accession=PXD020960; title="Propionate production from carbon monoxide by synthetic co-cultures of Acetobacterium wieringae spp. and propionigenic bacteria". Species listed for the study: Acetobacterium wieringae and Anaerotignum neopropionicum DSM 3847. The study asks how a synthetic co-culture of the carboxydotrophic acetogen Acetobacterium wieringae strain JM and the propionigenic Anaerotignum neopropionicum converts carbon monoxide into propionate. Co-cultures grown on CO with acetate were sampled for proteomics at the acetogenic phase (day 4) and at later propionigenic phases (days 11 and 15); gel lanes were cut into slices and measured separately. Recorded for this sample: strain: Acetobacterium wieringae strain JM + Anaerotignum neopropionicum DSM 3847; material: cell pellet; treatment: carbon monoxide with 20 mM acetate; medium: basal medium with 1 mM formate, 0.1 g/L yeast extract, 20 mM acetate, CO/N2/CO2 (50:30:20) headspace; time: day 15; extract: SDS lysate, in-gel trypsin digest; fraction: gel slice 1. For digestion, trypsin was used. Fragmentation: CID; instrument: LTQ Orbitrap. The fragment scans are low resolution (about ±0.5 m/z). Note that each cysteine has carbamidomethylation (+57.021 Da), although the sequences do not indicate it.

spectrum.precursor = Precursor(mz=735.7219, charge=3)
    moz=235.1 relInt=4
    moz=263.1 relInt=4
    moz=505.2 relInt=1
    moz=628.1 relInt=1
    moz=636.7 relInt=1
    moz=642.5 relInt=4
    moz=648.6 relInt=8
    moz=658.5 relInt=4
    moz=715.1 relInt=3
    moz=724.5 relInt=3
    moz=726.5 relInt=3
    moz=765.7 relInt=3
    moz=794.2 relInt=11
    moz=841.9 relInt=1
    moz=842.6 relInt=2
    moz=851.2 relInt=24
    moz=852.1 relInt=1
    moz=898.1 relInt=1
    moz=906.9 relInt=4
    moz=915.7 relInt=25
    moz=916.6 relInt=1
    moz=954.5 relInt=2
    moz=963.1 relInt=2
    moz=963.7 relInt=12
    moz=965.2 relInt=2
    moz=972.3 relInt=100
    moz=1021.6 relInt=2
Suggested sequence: YVLENGTINTNLNNKEQLK (prob. 90%)
Formula: C95H157N27O33 | Theoretical neutral mass: 2204.1437 Da | Precursor error: +0.1 ppm | Backbone bonds with an ion: 5 of 18 | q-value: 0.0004 | From protein: Molybdopterin-dependent oxidoreductase (FXB42_01835, A0A5D0WW32) | Residues the ladder does not order: Y1-V2, T7-K19
Assigned peaks:
y13++	765.7
y14++	794.2
y15++	851.2
y16++	915.7
y17++	972.3
y17+++	648.6
b2	263.1
b4	505.2
y17-H2O++	963.1
a2	235.1